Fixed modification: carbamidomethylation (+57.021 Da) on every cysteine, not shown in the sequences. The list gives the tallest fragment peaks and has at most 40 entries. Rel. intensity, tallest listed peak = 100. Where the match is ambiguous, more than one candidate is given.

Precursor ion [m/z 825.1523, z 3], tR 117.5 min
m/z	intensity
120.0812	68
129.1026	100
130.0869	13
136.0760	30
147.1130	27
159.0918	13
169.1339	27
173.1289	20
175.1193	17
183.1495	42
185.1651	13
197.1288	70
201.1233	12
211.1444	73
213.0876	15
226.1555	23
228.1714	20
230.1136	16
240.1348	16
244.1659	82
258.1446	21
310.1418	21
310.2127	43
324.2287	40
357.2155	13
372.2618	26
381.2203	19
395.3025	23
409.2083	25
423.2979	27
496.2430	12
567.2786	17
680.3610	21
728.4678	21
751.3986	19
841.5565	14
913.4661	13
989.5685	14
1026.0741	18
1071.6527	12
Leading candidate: VPLLPPDVSALATQTEIGSIVKPK, highly likely
Modifications: none
Theoretical neutral mass: 2472.4203 Da
Error: +6.0 ppm
Intensity explained: 63%
Backbone bonds with an ion: 10 of 23
Source protein: Reticulon (RTN4, A0ABI7VS56)
Species: Felis catus
Order not fixed by the main ion series: V1-P2, P5-A10, L11-Q14, T15-E16, G18-V21
Peak assignments:
| m/z | ion |
|---|---|
| 129.1026 | y1-H2O |
| 130.0869 | y1-NH3 |
| 147.1130 | y1 |
| 169.1339 | a2 |
| 197.1288 | b2 |
| 226.1555 | y2-H2O |
| 240.1348 | internal VSA-H2O |
| 244.1659 | y2 |
| 258.1446 | internal VSA |
| 310.1418 | internal PPD |
| 310.2127 | b3 |
| 324.2287 | internal PLL |
| 357.2155 | internal ALAT |
| 372.2618 | y3 |
| 395.3025 | a4 |
| 409.2083 | internal PPDV |
| 423.2979 | b4 |
| 496.2430 | internal PPDVS |
| 567.2786 | internal PPDVSA |
| 728.4678 | y7 |
| 841.5565 | y8 |
| 989.5685 | b10 |
| 1026.0741 | y20++ |
| 1071.6527 | y10 |

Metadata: The sample material stems from Felis catus. Experimental condition: material: brain tissue; health: healthy. Proteins were subjected to digestion with trypsin. For these measurements the instrument was Q Exactive HF and fragmentation was done by HCD.